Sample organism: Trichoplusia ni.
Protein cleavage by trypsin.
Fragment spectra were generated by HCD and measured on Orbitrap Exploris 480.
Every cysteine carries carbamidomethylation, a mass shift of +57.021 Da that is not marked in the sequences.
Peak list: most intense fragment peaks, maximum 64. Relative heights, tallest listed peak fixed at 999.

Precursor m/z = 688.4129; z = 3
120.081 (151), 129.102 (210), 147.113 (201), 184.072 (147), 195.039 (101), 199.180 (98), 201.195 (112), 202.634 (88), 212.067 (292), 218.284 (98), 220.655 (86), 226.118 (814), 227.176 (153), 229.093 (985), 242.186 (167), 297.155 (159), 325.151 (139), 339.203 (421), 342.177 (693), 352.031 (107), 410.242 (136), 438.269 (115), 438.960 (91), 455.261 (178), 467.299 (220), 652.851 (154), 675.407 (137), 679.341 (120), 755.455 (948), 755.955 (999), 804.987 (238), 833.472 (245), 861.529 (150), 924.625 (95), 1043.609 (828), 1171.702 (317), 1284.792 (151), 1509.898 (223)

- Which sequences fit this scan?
  NNLLVPQIKPISASTLNLK (99%)

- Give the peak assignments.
  129.102 [y1-H2O+]; 147.113 [y1+]; 199.180 [internal LL-CO]; 212.067 [b2-NH3+]; 226.118 [internal PQ]; 227.176 [internal LL]; 229.093 [b2+]; 242.186 [y2-H2O+]; 325.151 [b3-NH3+]; 339.203 [internal PQI]; 342.177 [b3+]; 438.269 [internal LVPQ]; 455.261 [b4+]; 467.299 [internal PQIK]; 675.407 [y6+]; 755.455 [y14++]; 755.955 [y14++ M+1]; 804.987 [y15++]; 833.472 [y8+]; 861.529 [y16++]; 1043.609 [y10+]; 1171.702 [y11+]; 1284.792 [y12+]; 1509.898 [y14+]

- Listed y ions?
  y1, y6, y8, y10, y11, y12, y14, y15 and y16.